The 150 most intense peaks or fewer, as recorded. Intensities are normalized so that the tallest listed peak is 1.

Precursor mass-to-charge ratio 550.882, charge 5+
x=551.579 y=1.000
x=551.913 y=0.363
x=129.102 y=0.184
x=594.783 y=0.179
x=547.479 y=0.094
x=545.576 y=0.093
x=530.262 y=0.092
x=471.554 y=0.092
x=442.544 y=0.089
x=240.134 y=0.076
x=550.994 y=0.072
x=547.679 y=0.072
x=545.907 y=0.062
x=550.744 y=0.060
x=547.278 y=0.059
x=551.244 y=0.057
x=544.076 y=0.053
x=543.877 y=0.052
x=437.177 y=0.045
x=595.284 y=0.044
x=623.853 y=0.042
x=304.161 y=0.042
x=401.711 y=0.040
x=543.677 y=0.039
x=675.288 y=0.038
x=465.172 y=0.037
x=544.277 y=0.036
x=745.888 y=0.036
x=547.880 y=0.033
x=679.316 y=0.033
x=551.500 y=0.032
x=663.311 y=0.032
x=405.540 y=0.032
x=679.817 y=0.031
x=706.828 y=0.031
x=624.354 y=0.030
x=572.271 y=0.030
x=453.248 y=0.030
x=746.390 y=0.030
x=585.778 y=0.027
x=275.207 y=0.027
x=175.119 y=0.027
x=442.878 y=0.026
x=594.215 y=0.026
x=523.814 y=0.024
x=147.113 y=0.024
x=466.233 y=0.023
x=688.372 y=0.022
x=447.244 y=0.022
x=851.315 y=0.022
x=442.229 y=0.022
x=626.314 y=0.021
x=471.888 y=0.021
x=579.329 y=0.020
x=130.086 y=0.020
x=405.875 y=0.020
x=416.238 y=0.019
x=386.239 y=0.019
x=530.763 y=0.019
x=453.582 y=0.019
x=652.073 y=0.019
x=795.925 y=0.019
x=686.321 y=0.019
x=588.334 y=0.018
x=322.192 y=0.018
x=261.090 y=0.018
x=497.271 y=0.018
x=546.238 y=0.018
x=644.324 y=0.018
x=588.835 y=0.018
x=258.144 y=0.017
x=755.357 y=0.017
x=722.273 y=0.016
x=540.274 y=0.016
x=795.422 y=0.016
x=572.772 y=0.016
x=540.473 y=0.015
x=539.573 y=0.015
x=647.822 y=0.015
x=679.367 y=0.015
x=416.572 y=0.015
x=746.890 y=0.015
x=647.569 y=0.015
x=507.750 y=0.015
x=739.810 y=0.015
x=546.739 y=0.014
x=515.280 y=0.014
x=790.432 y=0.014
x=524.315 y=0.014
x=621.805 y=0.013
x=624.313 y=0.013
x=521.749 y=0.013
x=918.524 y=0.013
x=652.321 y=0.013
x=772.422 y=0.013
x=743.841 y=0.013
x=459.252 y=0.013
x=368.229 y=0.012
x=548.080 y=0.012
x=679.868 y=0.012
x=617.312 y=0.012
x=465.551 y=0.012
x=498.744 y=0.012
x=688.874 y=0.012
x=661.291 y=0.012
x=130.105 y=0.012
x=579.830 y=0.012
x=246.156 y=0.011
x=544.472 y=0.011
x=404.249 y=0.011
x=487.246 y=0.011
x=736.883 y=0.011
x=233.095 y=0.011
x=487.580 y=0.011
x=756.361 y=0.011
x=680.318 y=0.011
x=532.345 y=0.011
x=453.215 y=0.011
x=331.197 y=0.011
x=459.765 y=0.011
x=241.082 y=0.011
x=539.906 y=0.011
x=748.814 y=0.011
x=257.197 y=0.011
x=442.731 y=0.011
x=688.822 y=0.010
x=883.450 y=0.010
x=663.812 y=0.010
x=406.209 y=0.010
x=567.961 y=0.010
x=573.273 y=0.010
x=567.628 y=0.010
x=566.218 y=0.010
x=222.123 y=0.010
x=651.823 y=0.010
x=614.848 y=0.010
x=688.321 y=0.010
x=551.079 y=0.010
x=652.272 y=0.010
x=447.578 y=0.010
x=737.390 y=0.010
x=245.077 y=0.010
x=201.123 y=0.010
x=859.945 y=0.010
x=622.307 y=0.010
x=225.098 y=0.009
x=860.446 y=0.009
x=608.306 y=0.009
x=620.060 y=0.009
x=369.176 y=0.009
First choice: EKKEEEKMEVDEAEKKEEKEKK - 99%
Formula: C115H196N30O45S; Cleavages seen: 19 of 21; Source protein: 26S proteasome non-ATPase regulatory subunit 1 (PSMD1, Q99460); Protein positions: 847-868; Stretches of unproven order: E1-K2, E6-K7
Peak identities: 129.102 y1-H2O | 547.479 p-NH3^5+ | 240.134 b2-H2O | 547.679 p-NH3^5+ M+1 | 547.278 p-H2O^5+ | 623.853 y10^2+ | 745.888 y12^2+ | 547.880 p-NH3^5+ M+2 | 679.316 b11-H2O^2+ | 679.817 b11-H2O^2+ M+1 | 624.354 y10^2+ M+1 | 572.271 b9-H2O^2+ | 746.390 y12^2+ M+1 | 275.207 y2 | 523.814 y8^2+ | 147.113 y1 | 688.372 y11^2+ | 442.229 b7-H2O^2+ | 626.314 b5-H2O | 579.329 y9-H2O^2+ | 130.086 y1-NH3 | 416.238 y10^3+ | 386.239 b3 | 795.925 y13^2+ M+1 | 588.334 y9^2+ | 322.192 y5-H2O^2+ | 497.271 b4-H2O | 644.324 b5 | 588.835 y9^2+ M+1 | 258.144 b2 | 755.357 b6-H2O | 795.422 y13^2+ | 572.772 b9-H2O^2+ M+1 | 679.367 y11-H2O^2+ | 416.572 y10^3+ M+1 | 746.890 y12^2+ M+2 | 507.750 b8-H2O^2+ | 515.280 b4 | 790.432 y6 | 524.315 y8^2+ M+1 | 621.805 b10-H2O^2+ | 918.524 y7 | 772.422 y6-H2O | 743.841 b12-H2O^2+ | 459.252 y11^3+ | 368.229 b3-H2O | 548.080 p-NH3^5+ M+3 | 679.868 y11-H2O^2+ M+1 | 617.312 y15^3+ | 688.874 y11^2+ M+1 | 130.105 y1-H2O M+1 | 579.830 y9-H2O^2+ M+1 | 404.249 y3 | 736.883 y12-H2O^2+ | 756.361 b6-H2O M+1 | 680.318 b11-H2O^2+ M+2 | 532.345 y4 | 331.197 y5^2+ | 459.765 y7^2+ | 257.197 y2-H2O | 442.731 b7-H2O^2+ M+1 | 688.822 b11^2+ M+1 | 883.450 b7-H2O | 573.273 b9-H2O^2+ M+2 | 614.848 y10-H2O^2+ | 688.321 b11^2+ | 737.390 y12-H2O^2+ M+1 | 859.945 y14^2+ | 622.307 b10-H2O^2+ M+1 | 860.446 y14^2+ M+1

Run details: Species: Homo sapiens. Sample conditions: clinical group: histologically normal; time: fetal; material: liver; extract: basic reversed-phase peptide fractionation; method: basic reversed-phase fractionation, LTQ Orbitrap Elite; fraction: 25. Digestion protease: trypsin. Peptide fragmentation: HCD.